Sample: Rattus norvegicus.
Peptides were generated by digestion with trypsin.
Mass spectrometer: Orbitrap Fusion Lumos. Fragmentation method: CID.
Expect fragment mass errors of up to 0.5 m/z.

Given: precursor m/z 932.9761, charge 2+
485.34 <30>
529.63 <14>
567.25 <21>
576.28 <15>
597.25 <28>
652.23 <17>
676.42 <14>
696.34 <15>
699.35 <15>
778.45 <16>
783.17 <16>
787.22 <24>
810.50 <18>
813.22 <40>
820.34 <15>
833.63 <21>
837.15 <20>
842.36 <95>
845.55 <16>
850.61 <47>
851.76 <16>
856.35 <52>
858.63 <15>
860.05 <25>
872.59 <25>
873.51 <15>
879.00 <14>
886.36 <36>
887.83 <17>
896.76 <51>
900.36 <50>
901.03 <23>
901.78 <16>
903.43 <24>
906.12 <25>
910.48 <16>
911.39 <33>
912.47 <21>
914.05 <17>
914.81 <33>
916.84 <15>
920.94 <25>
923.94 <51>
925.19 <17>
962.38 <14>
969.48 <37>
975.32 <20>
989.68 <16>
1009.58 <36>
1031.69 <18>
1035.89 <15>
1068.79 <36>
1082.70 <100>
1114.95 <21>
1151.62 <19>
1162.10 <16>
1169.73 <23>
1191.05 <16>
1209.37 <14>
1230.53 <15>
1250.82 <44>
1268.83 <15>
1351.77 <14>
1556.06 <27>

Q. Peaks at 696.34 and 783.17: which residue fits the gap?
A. The spacing comes out at 86.83. That corresponds to serine (S), residue mass 87.03.

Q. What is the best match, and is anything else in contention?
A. [+229.1629]-HSSTDVLLSVTGEQY
Est. probability: 99%

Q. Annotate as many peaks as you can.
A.
ion	m/z
b8	1082.70
b6	856.35
y8	896.76
p-18^2+	923.94
b10-18	1250.82
b7	969.48
y9	1009.58
y5	597.25
b13	1556.06
b9	1169.73
b9-18	1151.62
y7	783.17
y6	696.34
b10	1268.83
b11-18	1351.77

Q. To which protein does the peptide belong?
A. Stromal cell derived factor 2 (Sdf2, D4A4H5), residues 160 to 174.

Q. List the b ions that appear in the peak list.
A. b6, b7, b8, b9, b10 and b13.

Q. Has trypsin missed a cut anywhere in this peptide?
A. Count: 0.